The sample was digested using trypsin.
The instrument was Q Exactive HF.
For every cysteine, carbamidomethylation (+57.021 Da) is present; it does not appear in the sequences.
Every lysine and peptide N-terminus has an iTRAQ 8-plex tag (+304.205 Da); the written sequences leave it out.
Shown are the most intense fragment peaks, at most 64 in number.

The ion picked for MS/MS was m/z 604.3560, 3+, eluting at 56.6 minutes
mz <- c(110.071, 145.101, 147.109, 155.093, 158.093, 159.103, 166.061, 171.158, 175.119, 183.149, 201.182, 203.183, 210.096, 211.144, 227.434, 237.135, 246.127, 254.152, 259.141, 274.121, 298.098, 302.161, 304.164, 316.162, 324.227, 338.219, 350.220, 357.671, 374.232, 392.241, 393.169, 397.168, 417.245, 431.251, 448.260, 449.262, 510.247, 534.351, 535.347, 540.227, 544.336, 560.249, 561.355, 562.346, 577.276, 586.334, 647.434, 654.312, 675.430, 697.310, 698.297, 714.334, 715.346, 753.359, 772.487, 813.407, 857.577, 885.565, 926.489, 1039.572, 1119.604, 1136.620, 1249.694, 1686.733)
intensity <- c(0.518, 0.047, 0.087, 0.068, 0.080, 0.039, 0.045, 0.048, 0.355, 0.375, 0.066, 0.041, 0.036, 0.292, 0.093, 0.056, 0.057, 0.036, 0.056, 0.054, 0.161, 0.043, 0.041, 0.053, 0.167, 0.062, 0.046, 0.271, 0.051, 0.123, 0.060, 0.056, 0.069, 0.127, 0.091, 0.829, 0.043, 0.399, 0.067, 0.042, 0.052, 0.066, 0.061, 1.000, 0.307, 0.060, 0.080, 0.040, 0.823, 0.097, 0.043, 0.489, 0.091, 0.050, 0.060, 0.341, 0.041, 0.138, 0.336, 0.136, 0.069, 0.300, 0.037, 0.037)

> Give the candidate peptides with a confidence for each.
1. SGILPILVHCLER (firm)

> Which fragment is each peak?
562.346 is b3 | 449.262 is b2 | 675.430 is b4 | 110.071 is Imm-H | 714.334 is y5 | 534.351 is a3 | 183.149 is int(LP-28) | 175.119 is y1 | 813.407 is y6 | 926.489 is y7 | 577.276 is y4 | 1136.620 is y9 | 211.144 is int(LP) | 357.671 is y5(2+) | 324.227 is int(ILP) | 298.098 is int(HC) | 885.565 is b6 | 1039.572 is y8 | 431.251 is b2-18 | 392.241 is b1 | 697.310 is y5-17 | 647.434 is a4 | 158.093 is y1-17 | 417.245 is y3 | 1119.604 is y9-17 | 560.249 is y4-17 | 772.487 is b5 | 246.127 is int(CL-28) | 237.135 is int(VH) | 397.168 is int(VHC) | 274.121 is int(CL) | 544.336 is b3-18 | 350.220 is int(LVH) | 510.247 is int(LVHC) | 540.227 is int(HCLE) | 857.577 is a6 | 304.164 is y2 | 1249.694 is y10

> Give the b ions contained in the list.
b1, b2, b3, b4, b5 and b6.